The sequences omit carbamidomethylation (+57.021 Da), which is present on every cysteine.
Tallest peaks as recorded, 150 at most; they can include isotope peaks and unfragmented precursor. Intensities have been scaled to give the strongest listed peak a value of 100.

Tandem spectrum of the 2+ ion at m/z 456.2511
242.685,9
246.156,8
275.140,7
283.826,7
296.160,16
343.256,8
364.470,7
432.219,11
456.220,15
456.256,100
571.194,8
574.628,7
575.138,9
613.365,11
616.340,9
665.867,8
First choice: (pyro)-QLAALADAR
P(correct): 90%
Lower-ranked matches: nothing close
Mods: cyclisation to pyroglutamate on the N-terminus | Formula: C39H66N12O13 | Mass error: +0.5 ppm | Matched intensity: 19% | Cleavages seen: 3 of 8 | Protein match: Uncharacterized protein (CTHT_0023460, G0S4T5) | Order taken from the database: Q1-A3, A4-L5, A6-D7, A8-R9
Peak annotations:
296.160 → b3
432.219 → y4
616.340 → y6
246.156 → y2

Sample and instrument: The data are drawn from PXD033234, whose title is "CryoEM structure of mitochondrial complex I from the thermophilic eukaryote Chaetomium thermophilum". The sample was taken from Thermochaetoides thermophila. The sample: material: purified mitochondrial complex I. The protease here was trypsin. Acquired on Orbitrap Fusion Lumos with HCD.